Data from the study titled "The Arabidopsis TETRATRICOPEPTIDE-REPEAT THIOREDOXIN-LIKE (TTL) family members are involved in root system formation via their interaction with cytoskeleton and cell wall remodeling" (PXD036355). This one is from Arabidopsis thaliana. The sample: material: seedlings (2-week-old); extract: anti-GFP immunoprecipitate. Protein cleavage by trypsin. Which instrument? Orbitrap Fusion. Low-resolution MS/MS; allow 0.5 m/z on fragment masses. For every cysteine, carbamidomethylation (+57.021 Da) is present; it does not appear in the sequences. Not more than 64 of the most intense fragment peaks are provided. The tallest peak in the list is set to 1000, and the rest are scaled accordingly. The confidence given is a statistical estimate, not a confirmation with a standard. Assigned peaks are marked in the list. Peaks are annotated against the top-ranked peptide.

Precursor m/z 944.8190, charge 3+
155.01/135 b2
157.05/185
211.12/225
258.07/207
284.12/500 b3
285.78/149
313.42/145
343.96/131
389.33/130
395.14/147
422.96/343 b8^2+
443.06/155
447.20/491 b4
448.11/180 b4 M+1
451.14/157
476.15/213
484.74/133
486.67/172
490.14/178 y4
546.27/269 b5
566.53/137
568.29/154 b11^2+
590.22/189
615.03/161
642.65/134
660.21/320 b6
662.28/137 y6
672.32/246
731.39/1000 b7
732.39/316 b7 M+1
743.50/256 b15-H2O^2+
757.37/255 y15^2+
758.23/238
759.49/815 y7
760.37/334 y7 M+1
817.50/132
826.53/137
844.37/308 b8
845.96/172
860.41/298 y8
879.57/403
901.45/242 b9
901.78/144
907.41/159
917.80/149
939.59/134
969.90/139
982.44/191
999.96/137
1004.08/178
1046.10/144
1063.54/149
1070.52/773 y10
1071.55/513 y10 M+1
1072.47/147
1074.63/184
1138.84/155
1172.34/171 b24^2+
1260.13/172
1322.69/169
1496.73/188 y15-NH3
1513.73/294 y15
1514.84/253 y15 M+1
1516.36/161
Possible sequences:
  (+26.02)-AGEYVNAIGAYLAPSGTTPLTPATQSQK (fairly high, 90%)
Share of listed intensity explained: 57%; Bonds covered: 15 of 27; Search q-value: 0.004; Measured neutral mass: 2831.435 Da